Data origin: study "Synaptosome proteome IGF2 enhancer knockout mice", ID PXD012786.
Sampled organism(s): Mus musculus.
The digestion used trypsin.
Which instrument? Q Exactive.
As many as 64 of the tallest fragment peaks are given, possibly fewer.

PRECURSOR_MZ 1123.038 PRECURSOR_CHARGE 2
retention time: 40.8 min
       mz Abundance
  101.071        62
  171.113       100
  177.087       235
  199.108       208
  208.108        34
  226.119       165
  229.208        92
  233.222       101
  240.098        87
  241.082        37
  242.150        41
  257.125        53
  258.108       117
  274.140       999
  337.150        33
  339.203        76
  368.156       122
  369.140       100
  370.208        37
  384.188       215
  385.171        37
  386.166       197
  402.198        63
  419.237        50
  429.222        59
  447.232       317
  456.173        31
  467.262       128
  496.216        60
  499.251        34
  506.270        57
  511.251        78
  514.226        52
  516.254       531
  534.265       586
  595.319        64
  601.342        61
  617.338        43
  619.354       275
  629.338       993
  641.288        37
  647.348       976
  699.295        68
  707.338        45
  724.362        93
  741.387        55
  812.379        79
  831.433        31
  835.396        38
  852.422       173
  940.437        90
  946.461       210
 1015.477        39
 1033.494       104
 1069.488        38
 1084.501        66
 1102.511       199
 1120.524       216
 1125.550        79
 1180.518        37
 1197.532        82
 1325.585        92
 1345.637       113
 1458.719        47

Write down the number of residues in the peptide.
Number of residues: 20.

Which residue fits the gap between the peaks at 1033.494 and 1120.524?
The difference is 87.030, which corresponds to serine (S), residue mass 87.032.

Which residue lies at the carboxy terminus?
Glycine (G).

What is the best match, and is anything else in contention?
[iTRAQ4plex]-SSQSLPSDSSPQLQQEQPTG (secure, 99%)

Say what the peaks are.
274.14 -> y_3, 629.34 -> b_5-18, 647.35 -> b_5, 534.27 -> b_4, 516.25 -> b_4-18, 447.23 -> b_3, 619.35 -> a_5, 177.09 -> y_2, 1120.52 -> b_10, 384.19 -> y_4-18, 946.46 -> b_8, 199.11 -> int. PT, 1102.51 -> b_10-18, 386.17 -> int. QQE, 226.12 -> int. PQ, 467.26 -> int. PQLQ, 368.16 -> int. QQE-18, 258.11 -> int. QE, 1345.64 -> b_12, 1033.49 -> b_9, 171.11 -> int. PT-28, 724.36 -> int. PQLQQE, 240.10 -> int. QE-18, 1125.55 -> y_10, 339.20 -> int. PQL, 595.32 -> int. PQLQQ, 402.20 -> y_4, 101.07 -> Imm-Q, 429.22 -> b_3-18, 506.27 -> a_4, 257.13 -> int. QQ, 514.23 -> int. QQEQ, 419.24 -> a_3, 1458.72 -> b_13, 242.15 -> int. QL, 1015.48 -> b_9-18, 385.17 -> y_4-17, 641.29 -> y_6-18, 370.21 -> int. QLQ, 499.25 -> int. LQQE, 831.43 -> b_7